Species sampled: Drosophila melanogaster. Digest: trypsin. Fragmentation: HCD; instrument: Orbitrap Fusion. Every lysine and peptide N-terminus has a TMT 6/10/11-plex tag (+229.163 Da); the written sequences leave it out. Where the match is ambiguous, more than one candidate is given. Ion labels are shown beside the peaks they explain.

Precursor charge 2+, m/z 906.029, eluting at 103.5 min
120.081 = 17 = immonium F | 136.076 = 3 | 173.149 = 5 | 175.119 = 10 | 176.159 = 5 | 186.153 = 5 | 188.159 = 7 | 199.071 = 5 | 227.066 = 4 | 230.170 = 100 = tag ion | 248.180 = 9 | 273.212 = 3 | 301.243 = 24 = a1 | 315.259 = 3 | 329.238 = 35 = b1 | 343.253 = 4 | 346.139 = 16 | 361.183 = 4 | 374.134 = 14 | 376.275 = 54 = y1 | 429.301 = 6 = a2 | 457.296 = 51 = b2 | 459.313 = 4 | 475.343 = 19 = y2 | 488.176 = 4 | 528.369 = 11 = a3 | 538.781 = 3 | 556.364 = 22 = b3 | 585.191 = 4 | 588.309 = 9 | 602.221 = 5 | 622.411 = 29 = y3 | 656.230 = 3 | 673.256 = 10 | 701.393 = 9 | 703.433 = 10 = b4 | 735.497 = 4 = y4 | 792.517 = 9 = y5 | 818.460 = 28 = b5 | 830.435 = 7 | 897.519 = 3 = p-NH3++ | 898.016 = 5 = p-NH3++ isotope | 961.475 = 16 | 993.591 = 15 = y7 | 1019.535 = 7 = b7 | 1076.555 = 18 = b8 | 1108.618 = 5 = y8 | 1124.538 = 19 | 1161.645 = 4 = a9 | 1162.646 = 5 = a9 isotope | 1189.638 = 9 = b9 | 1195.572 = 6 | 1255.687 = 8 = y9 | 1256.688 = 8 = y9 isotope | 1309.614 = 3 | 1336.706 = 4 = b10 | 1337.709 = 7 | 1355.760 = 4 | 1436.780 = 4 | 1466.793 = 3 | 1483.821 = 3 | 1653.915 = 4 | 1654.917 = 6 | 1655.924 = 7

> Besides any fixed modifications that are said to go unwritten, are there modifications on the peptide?
No, none to report.

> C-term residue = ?
K = lysine.

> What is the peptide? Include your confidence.
VQVFDSNGIFVK (prob. 99%)

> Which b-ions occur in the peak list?
b1, b2, b3, b4, b5, b7, b8, b9 and b10.

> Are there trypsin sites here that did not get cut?
Zero missed sites.

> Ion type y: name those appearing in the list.
y1, y2, y3, y4, y5, y7, y8 and y9.